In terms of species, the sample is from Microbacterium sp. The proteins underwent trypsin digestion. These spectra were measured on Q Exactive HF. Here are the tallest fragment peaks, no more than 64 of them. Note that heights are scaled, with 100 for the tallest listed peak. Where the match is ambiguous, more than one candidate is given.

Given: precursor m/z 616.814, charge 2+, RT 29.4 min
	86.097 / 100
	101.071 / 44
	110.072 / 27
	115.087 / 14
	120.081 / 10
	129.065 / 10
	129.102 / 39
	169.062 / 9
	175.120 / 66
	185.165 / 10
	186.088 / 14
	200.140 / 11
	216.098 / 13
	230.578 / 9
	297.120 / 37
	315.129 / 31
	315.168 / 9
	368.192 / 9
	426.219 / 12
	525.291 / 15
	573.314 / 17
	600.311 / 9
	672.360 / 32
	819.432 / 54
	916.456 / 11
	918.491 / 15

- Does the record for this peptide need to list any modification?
  No modification to report.

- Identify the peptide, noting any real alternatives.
  EGQVFFVHNR, 0.99

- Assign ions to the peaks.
  101.071 → Imm-Q
110.072 → Imm-H
120.081 → Imm-F
169.062 → b2-H2O
175.120 → y1
186.088 → internal GQ
297.120 → b3-H2O
315.129 → b3
426.219 → y3
525.291 → y4
672.360 → y5
819.432 → y6
918.491 → y7